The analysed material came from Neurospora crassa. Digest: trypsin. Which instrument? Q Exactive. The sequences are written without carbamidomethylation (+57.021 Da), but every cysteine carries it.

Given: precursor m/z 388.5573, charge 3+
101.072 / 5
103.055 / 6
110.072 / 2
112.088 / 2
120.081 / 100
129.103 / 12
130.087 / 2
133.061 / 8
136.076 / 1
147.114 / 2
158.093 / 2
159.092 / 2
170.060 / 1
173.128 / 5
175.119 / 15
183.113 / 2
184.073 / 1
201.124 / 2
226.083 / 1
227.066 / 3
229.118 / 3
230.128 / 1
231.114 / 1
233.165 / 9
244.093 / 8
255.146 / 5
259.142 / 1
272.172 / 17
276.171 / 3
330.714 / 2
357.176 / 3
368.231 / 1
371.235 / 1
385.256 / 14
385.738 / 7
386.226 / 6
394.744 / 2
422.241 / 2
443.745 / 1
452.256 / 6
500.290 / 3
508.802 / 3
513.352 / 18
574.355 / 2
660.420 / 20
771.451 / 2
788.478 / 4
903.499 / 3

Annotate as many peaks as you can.
y1 175.119
y2 272.172
y3 385.256
y4 513.352
y5 660.420
y5^2 330.714
y6 788.478
y6^2 394.744
y7 903.499
y7^2 452.256
y8^2 508.802
y1-17 158.093
y2-17 255.146
y3-17 368.231
y6-17 771.451
y6-17^2 386.226
y7-17^2 443.745
y8-17^2 500.290
a2 233.165
internal LD-28 201.124
internal LD 229.118
internal DQ 244.093
internal FK 276.171
internal LDQ 357.176
imm. Q 101.072
imm. R-17 112.088
imm. F 120.081

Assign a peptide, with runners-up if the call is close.
FLDQFKLPR (high)

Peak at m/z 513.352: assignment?
The peak at m/z 513.352 comes from y4, that is, the last 4 residues (KLPR), charge 1+.